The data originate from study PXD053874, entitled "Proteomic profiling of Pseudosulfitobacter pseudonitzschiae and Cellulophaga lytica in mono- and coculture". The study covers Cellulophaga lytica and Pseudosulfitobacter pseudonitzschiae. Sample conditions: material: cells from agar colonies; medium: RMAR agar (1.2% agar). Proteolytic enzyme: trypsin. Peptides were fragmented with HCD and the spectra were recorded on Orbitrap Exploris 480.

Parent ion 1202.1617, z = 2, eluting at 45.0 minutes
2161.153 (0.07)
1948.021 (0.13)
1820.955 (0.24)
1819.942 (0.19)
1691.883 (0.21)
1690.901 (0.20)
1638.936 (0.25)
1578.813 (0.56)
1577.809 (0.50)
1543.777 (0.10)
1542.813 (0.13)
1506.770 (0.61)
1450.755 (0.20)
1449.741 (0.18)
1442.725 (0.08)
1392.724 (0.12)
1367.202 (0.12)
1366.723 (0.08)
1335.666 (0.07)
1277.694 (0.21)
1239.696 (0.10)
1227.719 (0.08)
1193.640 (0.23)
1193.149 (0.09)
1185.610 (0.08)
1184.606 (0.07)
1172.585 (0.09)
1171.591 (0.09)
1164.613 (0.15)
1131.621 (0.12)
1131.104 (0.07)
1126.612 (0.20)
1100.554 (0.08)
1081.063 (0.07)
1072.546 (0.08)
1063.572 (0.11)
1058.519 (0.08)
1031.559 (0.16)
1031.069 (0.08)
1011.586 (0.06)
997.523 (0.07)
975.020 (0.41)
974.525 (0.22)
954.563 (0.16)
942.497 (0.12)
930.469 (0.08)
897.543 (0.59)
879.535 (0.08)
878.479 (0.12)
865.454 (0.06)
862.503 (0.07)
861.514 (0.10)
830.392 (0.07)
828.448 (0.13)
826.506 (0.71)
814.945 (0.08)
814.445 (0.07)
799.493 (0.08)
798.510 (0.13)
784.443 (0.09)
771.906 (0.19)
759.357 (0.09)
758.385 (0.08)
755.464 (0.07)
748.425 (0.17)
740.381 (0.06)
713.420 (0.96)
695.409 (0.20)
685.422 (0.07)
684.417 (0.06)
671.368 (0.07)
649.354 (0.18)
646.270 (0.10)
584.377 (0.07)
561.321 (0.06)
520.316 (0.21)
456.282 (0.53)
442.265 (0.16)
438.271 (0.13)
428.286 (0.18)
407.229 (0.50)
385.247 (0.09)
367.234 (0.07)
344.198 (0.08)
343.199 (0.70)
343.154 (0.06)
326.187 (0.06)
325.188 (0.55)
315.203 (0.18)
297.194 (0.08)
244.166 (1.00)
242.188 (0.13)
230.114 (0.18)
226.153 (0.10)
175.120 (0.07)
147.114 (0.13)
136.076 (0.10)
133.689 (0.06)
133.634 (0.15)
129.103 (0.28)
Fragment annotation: 147.11 = y1 +K, 244.17 = y2 +P, 407.23 = y3 +Y, 520.32 = y4 +L, 649.35 = y5 +E, 748.43 = y6 +V, 861.51 = y7 +I, 1063.57 = y9 +SD, 1164.61 = y10 +T, 1277.69 = y11 +I, 1392.72 = y12 +D, 1449.74 = y13 +G, 1506.77 = y14 +G, 1577.81 = y15 +A, 1690.90 = y16 +I, 1819.94 = y17 +E, 1948.02 = y18 +K, 974.53 = y18++, 1031.07 = y19++ +I, 230.11 = b3 +AAS, 343.20 = b4 +L, 456.28 = b5 +I, 584.38 = b6 +K, 713.42 = b7 +E, 826.51 = b8 +I, 897.54 = b9 +A, 954.56 = b10 +G, 1011.59 = b11 +G, 1126.61 = b12 +D, 1239.70 = b13 +I, 1542.81 = b16 +TSD, 771.91 = b16++, 828.45 = b17++ +I, 942.50 = b19++ +VE, 129.10 = y1-H2O, 226.15 = y2-H2O, 325.19 = b4-H2O, 438.27 = b5-H2O, 695.41 = b7-H2O, 879.54 = b9-H2O, 315.20 = a4, 428.29 = a5, 685.42 = a7, 798.51 = a8, 1193.15 = prec-H2O++, 1193.64 = prec-NH3++, 242.19 = int IK, 385.25 = int ASLI, 442.27 = int KEIA, 136.08 = immonium Y, 975.02 = y18++ isotope, 1450.76 = y13 isotope, 1578.81 = y15 isotope, 1820.96 = y17 isotope
What it could be:
1. AASLIKEIAGGDITSDIVELYPK [0.99]
Modified residues: none; Calculated mass: 2402.2945 Da; Precursor mass error: +6.0 ppm; Explained intensity: 77%; Cleavages seen: 19 of 22; Protein match: Phenylalanine--tRNA ligase beta subunit (pheT, F0R9Z1); Organism: Cellulophaga lytica; Residues the ladder does not order: A1-S3, S15-D16